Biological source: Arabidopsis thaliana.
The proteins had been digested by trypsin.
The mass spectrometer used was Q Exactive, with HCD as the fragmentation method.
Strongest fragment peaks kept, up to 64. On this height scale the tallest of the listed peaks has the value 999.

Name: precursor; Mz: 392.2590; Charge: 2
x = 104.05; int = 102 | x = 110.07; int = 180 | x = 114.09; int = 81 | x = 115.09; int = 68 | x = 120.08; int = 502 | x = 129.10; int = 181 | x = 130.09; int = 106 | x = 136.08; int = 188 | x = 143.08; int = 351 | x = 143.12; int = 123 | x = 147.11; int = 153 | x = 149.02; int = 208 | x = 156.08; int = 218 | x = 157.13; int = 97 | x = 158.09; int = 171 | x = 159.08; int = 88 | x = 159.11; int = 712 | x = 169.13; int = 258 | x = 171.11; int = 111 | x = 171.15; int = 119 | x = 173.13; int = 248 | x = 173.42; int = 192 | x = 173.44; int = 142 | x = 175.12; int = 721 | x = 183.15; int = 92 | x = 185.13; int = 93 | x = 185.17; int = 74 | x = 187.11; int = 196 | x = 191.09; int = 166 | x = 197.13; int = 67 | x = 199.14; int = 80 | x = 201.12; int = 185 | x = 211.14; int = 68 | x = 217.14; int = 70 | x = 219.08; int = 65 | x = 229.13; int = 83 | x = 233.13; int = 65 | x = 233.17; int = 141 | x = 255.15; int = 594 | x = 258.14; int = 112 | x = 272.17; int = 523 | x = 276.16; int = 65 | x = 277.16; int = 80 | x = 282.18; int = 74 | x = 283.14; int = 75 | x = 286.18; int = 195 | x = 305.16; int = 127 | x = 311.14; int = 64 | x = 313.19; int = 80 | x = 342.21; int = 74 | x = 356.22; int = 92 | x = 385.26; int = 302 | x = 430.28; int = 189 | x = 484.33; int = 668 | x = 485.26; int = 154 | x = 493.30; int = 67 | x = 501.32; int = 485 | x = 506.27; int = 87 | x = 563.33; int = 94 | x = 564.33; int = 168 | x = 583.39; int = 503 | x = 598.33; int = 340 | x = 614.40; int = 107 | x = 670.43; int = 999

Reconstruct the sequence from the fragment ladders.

At charge 2+, a precursor m/z of 392.2590 gives a neutral mass of 782.503 Da.

y ions in order from the C-terminus, measured from water plus a proton (19.018):
y1 175.12: +156.10 = R
y3 385.26: +210.14 = possibly L/I + P
y4 484.33: +99.07 = V
y5 583.39: +99.06 = V
y6 670.43: +87.04 = S
From the last y ion up to MH+: 113.08 = L/I

Reading, N- to C-terminus: LSVV<gap 210.14>R (unresolved stretches are given as masses). I and L are not distinguished.

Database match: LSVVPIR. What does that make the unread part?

210.14 Da is PI, whose residues add up to 210.137.
Total: 782.501 Da calculated, 782.503 Da from the precursor.

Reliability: strong, 95%
Peak labels:
| m/z | ion |
|---|---|
| 670.43 | y6 |
| 175.12 | y1 |
| 484.33 | y4 |
| 583.39 | y5 |
| 385.26 | y3 |
| 173.13 | a2 |
| 286.18 | int. SVV |
| 201.12 | b2 |
| 158.09 | y1-17 |
| 282.18 | b3-18 |